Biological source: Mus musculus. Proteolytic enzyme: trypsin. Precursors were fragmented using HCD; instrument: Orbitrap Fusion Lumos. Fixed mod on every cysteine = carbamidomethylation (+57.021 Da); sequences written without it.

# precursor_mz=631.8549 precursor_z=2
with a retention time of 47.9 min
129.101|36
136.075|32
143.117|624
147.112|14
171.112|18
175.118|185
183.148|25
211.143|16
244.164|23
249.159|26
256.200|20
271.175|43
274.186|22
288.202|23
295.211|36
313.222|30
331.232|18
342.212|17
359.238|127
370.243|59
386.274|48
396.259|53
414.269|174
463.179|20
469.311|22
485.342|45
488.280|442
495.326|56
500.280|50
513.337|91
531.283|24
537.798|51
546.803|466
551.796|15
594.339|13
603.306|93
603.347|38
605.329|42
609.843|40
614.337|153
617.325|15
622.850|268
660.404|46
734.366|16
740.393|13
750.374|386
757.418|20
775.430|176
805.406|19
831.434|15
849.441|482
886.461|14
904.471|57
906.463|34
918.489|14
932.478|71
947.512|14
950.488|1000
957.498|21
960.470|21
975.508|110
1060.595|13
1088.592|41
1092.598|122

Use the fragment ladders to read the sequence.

For the precursor at m/z 631.8549 in charge state 2+, the neutral mass is 1261.695 Da.

y ions, from the C-terminus, starting at water plus a proton (19.018):
y1 175.118: +156.100 = R
y2 288.202: +113.084 = L/I
y3 359.238: +71.036 = A
y4 488.280: +129.042 = E
y5 603.306: +115.026 = D
y6 750.374: +147.068 = F
y7 849.441: +99.067 = V
y8 950.488: +101.047 = T
y9 1092.598: +142.110 = K(+14.02)
From the final y ion to the full peptide (MH+): 170.10 = possibly A + V, or G + L/I

b ladder (N-terminus first), start = proton (1.007):
b2 171.112: +170.105 = possibly A + V, or G + L/I
b3 313.222: +142.110 = K(+14.02)
b4 414.269: +101.047 = T
b5 513.337: +99.068 = V
b6 660.404: +147.067 = F
b7 775.430: +115.026 = D
b8 904.471: +129.041 = E
b9 975.508: +71.037 = A
b10 1088.592: +113.084 = L/I
Remaining mass between the last b ion and MH+ - H2O: 156.10 = R

That gives <170.105>K(me)TVFDEALR; these steps do not settle the rest. L is written for L/I.

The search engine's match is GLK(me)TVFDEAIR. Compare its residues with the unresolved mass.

GL accounts for the 170.105 gap (calc. 170.106).
The whole peptide comes to 1261.703 Da, against 1261.695 measured.

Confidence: 90%
Assigned peaks: a2+ at 143.117; b2+ at 171.112; y1+ at 175.118; K(me)T internal at 244.164; LK(me) internal at 256.200; y2-NH3+ at 271.175; y2+ at 288.202; b3-H2O+ at 295.211; b3+ at 313.222; y3-NH3+ at 342.212; y3+ at 359.238; a4+ at 386.274; b4-H2O+ at 396.259; b4+ at 414.269; FDEA internal at 463.179; a5+ at 485.342; y4+ at 488.280; b5-H2O+ at 495.326; b5+ at 513.337; y9-H2O++ at 537.798; y9++ at 546.803; y10-H2O++ at 594.339; y5+ at 603.306; y10++ at 603.347; precursor-H2O++ at 622.850; b6+ at 660.404; y6+ at 750.374; b7-H2O+ at 757.418; b7+ at 775.430; y7-H2O+ at 831.434; y7+ at 849.441; b8-H2O+ at 886.461; b8+ at 904.471; y8-H2O+ at 932.478; a9+ at 947.512; y8+ at 950.488; b9-H2O+ at 957.498; b9+ at 975.508; a10+ at 1060.595; b10+ at 1088.592; y9+ at 1092.598